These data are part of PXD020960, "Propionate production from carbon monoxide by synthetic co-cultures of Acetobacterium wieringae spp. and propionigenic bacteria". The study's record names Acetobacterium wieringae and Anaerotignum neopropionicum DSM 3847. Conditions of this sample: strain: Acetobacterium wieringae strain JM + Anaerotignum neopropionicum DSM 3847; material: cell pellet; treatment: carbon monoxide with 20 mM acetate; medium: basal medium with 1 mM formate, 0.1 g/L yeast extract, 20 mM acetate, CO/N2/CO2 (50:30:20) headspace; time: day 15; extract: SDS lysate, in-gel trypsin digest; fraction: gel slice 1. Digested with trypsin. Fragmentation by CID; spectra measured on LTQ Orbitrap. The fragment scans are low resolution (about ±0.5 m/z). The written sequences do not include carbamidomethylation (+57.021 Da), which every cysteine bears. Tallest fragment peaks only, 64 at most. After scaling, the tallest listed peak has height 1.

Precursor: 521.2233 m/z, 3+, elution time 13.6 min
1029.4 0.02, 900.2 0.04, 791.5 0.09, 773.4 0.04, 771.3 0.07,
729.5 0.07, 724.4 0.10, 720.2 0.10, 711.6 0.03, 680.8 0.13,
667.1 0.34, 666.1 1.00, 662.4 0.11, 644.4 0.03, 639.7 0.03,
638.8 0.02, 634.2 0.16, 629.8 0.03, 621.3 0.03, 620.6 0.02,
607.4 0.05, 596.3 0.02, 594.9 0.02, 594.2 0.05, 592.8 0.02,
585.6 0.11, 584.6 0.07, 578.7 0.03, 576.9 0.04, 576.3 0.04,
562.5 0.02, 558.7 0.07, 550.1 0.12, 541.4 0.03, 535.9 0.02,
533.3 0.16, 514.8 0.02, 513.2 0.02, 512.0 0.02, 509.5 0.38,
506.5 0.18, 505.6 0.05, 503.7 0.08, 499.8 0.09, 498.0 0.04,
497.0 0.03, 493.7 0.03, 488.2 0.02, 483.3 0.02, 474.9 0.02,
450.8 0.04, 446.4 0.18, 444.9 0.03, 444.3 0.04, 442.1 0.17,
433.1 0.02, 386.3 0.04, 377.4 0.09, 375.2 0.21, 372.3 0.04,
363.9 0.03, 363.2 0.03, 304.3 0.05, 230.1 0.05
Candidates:
- NSM[+15.9949]DHGIEESAAER, probability 99%
Chemical formula: C60H96N20O27S
Precursor error: +0.4 ppm
Explained intensity: 37%
Backbone bonds with an ion: 9 of 13
Protein: Chemotaxis protein CheA (cheA_1, A0A136WC50)
Protein positions: 420-433
Organism: Anaerotignum neopropionicum
Measured neutral mass: 1560.648 Da
Order not fixed by the main ion series: D4-I7, E13-R14
Peak identities: 304.3 [y(2)]; 375.2 [y(3)]; 446.4 [y(4)]; 533.3 [y(5)]; 662.4 [y(6)]; 791.5 [y(7)]; 607.4 [y(11)++]; 680.8 [y(12)++]; 724.4 [y(13)++]; 771.3 [b(7)]; 386.3 [b(7)++]; 450.8 [b(8)++]; 1029.4 [b(9)]; 629.8 [b(12)++]; 644.4 [y(6)-H2O]; 377.4 [b(7)-H2O++]; 442.1 [b(8)-H2O++]; 506.5 [b(9)-H2O++]; 585.6 [b(11)-H2O++]; 550.1 [y(10)++ or b(10)-H2O++]